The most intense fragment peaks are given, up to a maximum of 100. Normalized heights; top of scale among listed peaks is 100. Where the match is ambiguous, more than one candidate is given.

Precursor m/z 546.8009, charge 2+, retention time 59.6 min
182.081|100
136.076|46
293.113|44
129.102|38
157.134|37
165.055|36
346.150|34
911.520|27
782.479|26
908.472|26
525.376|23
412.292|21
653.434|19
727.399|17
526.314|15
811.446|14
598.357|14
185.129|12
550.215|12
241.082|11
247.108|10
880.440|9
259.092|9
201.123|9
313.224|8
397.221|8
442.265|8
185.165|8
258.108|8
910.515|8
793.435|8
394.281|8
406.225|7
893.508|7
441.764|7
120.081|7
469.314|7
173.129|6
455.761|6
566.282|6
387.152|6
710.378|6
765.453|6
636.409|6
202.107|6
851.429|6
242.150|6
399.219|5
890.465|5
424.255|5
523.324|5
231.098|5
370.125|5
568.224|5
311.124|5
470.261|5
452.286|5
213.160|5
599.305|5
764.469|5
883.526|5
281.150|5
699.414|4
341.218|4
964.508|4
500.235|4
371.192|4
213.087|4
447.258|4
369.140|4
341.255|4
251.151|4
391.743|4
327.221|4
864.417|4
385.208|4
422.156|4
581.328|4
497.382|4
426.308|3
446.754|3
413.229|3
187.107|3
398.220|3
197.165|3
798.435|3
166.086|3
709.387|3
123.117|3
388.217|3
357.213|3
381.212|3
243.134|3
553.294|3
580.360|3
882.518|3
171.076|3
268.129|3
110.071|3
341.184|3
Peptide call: ALKVLQEEY
Confidence: almost certain, 99%
Intensity explained: 58%; Bonds covered: 7 of 8; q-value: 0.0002
Fragment matches:
| m/z | ion |
|---|---|
| 136.076 | immonium Y |
| 157.134 | a2 |
| 182.081 | y1 |
| 185.129 | b2 |
| 185.165 | int. VL-CO |
| 213.160 | int. VL |
| 231.098 | int. EE-CO |
| 241.082 | int. EE-H2O |
| 242.150 | int. LQ |
| 258.108 | int. QE |
| 259.092 | int. EE |
| 293.113 | y2-H2O |
| 311.124 | y2 |
| 313.224 | b3 |
| 327.221 | b6^2+ |
| 341.218 | int. VLQ |
| 341.255 | int. LKV |
| 369.140 | int. QEE-H2O |
| 371.192 | int. LQE |
| 387.152 | int. QEE |
| 391.743 | b7^2+ |
| 394.281 | b4-H2O |
| 412.292 | b4 |
| 422.156 | y3-H2O |
| 447.258 | b8-H2O^2+ |
| 469.314 | int. KVLQ |
| 470.261 | int. VLQE |
| 497.382 | a5 |
| 500.235 | int. LQEE |
| 525.376 | b5 |
| 550.215 | y4-H2O |
| 568.224 | y4 |
| 636.409 | b6-NH3 |
| 653.434 | b6 |
| 764.469 | b7-H2O |
| 765.453 | b7-NH3 |
| 782.479 | b7 |
| 883.526 | a8 |
| 890.465 | y7-H2O |
| 893.508 | b8-H2O |
| 908.472 | y7 |
| 911.520 | b8 |
Probable second peptide in the scan: KFHIPSTVY [z=2] - y2 281.150, b3 413.229, b4 526.314, y5 566.282, b7 811.446, b8 910.515

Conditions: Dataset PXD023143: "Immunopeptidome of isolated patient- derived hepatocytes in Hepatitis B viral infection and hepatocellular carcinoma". Species: Homo sapiens. Sample conditions: extract: HLA-I bound peptides (immunoprecipitation). No enzymatic digestion preceded the measurement of these peptides. Mass spectrometer Orbitrap Fusion Lumos, fragmentation HCD.